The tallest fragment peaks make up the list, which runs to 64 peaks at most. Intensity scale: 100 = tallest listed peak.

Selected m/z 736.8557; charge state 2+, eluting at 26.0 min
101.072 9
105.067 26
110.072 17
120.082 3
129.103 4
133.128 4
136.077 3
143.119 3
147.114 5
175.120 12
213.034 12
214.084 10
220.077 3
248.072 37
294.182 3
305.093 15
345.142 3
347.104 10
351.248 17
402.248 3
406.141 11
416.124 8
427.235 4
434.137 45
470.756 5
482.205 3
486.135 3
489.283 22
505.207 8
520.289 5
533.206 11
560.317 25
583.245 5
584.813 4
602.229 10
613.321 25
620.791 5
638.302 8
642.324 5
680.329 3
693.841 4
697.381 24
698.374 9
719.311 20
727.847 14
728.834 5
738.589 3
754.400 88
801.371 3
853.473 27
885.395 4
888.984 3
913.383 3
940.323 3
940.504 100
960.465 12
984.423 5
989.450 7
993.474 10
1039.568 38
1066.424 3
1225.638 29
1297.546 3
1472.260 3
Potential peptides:
1. SC[Carbamidomethyl]GEVSVGHASLNR: 0.99
PTMs: carbamidomethylation on C2
Precursor mass error: +8.9 ppm
Explained intensity: 76%
Bonds covered: 11 of 13
From protein: Zinc finger protein 625 (ZNF625, Q96I27)
Location: 35-48
Species: Homo sapiens
Observed mass: 1471.697 Da
Marked peaks:
- y1, 175.120
- y3, 402.248
- y4, 489.283
- y5, 560.317
- y6, 697.381
- y7, 754.400
- y8, 853.473
- y8^2+, 427.235
- y9, 940.504
- y9^2+, 470.756
- y10, 1039.568
- y10^2+, 520.289
- y11^2+, 584.813
- y12, 1225.638
- y12^2+, 613.321
- b2, 248.072
- b3, 305.093
- b4, 434.137
- b5, 533.206
- b7, 719.311
- b9, 913.383
- b10, 984.423
- b4-H2O, 416.124
- b6-H2O, 602.229
- a2, 220.077
- a4, 406.141
- a5, 505.207
- a9, 885.395
- prec-H2O^2+, 727.847
- C[Carbamidomethyl]GE internal, 347.104
- Imm-H, 110.072

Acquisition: Sample: Homo sapiens. Recorded for this sample: extract: whole proteome; method: triplex SILAC (light/medium/heavy), basic reversed-phase fractionation, Q Exactive; silac mix: light DMSO, medium lenalidomide 1 uM, heavy lenalidomide 10 uM; fraction: 16. The digestion used trypsin. Spectra were acquired by HCD fragmentation.